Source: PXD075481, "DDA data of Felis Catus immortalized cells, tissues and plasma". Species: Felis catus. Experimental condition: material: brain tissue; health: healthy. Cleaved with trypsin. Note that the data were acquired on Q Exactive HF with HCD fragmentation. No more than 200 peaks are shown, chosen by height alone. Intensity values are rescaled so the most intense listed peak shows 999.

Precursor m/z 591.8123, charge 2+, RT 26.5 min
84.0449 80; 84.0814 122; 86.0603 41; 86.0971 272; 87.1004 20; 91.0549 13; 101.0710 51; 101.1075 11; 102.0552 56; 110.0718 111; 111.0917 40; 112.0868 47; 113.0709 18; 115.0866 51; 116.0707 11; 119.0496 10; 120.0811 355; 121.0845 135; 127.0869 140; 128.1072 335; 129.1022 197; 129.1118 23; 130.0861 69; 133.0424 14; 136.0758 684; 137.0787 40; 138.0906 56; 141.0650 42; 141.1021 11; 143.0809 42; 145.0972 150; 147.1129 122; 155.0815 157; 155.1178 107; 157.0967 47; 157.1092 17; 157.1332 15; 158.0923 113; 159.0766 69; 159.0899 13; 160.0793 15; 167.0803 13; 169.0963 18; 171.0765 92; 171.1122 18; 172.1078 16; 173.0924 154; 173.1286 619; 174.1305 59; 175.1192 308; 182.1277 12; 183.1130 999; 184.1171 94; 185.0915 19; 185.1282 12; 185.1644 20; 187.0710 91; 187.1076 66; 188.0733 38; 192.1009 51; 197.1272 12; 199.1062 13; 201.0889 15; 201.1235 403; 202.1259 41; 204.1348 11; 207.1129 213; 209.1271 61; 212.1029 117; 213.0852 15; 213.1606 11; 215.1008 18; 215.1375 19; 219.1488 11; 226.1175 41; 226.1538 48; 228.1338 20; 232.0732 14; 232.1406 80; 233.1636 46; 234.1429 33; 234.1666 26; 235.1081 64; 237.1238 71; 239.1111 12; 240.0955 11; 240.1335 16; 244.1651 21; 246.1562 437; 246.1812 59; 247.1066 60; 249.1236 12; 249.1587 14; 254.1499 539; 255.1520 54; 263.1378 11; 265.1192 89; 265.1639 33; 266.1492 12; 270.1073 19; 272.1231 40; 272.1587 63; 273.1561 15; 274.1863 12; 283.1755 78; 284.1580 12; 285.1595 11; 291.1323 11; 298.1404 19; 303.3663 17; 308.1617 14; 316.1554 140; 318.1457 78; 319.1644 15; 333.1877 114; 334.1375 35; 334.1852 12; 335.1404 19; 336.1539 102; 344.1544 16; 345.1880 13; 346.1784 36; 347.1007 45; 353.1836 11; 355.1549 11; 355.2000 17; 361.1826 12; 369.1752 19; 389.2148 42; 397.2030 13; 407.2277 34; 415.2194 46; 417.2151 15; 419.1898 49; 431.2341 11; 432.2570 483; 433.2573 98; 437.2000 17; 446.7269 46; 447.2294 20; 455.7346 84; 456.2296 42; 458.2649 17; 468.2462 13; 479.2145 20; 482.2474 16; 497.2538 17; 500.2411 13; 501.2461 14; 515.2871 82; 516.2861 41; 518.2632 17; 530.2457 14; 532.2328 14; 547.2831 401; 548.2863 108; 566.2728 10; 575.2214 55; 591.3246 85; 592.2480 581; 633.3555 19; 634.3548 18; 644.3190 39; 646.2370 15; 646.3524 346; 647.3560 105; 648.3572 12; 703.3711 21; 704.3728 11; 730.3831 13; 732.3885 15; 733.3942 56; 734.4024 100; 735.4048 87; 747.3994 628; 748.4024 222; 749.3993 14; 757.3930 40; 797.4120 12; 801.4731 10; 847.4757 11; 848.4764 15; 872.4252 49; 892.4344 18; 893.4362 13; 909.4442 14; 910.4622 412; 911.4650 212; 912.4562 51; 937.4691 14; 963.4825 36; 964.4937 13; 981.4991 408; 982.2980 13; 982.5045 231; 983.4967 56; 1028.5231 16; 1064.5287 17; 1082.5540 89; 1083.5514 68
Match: VTAYTVDVTGR picked at isotope +1
Probability: 0.90
Calculated monoisotopic mass: 1180.6088 Da; Intensity explained: 60%; Bonds covered: 10 of 10; Order not shown by the fragments: none
Fragment matches:
mz,ion
112.0868,imm R-NH3
129.1118,imm R
136.0758,imm Y
137.0787,imm Y iso1
141.0650,internal TG-H2O
145.0972,internal TA-CO
155.0815,internal TA-H2O
157.1092,y1-H2O
158.0923,y1-NH3
159.0766,internal TG
160.0793,internal TG iso1
173.0924,internal TA
173.1286,a2
174.1305,a2 iso1
175.1192,y1
183.1130,b2-H2O
184.1171,b2-H2O iso1
187.1076,internal VD-CO
201.1235,b2
202.1259,b2 iso1
207.1129,internal AY-CO
215.1008,internal VD
232.1406,y2
235.1081,internal AY
237.1238,internal YT-CO
244.1651,a3
247.1066,internal YT-H2O
254.1499,b3-H2O
255.1520,b3-H2O iso1
265.1192,internal YT
272.1587,b3
318.1457,internal TAY-H2O
333.1877,y3
336.1539,internal TAY
415.2194,internal TVDV
417.2151,b4-H2O
432.2570,y4
433.2573,y4 iso1
437.2000,internal TAYT
446.7269,y8-H2O^2
447.2294,y8-H2O^2 iso1
455.7346,y8^2
479.2145,internal YTVD
482.2474,y9-H2O^2
518.2632,b5-H2O
547.2831,y5
548.2863,y5 iso1
646.3524,y6
647.3560,y6 iso1
648.3572,y6 iso2
747.3994,y7
748.4024,y7 iso1
749.3993,y7 iso2
910.4622,y8
911.4650,y8 iso1
963.4825,y9-H2O
964.4937,y9-H2O iso1
981.4991,y9
982.5045,y9 iso1
1064.5287,y10-H2O
1082.5540,y10
1083.5514,y10 iso1